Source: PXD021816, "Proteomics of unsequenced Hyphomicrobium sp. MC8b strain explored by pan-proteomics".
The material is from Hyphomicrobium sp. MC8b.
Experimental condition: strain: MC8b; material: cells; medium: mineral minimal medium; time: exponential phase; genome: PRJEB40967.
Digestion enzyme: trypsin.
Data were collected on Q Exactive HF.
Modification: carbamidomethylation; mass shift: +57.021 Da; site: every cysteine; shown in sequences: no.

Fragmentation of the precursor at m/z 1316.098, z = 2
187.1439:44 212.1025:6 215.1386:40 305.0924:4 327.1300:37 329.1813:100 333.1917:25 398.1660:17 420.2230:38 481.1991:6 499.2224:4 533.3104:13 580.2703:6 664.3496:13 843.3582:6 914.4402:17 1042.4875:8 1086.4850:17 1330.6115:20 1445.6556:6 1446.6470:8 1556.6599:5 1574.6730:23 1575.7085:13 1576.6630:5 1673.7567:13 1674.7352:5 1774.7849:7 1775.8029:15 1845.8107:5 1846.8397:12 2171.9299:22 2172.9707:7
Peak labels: y2 +WK = 333.1917, y3 +S = 420.2230, y4 +L = 533.3104, y5 +M = 664.3496, y7 +SY = 914.4402, y8 +Q = 1042.4875, y10 +CK = 1330.6115, y11 +D = 1445.6556, y12 +E = 1574.6730, y13 +V = 1673.7567, y14 +T = 1774.7849, y18²⁺ = 1086.4850, b2 +TI = 215.1386, b3 +N = 329.1813, y12-H2O = 1556.6599, a2 = 187.1439, internal PN = 212.1025, internal PND = 327.1300, internal PNDA = 398.1660, y11+i = 1446.6470, y14+i = 1775.8029
What it could be:
* TINMPNDATVEDCKQSYMLSWK, near certain, 99%
Formula: C112H175N29O38S3 | Matched intensity: 83% | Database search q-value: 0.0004 | Precursor neutral mass: 2630.181 Da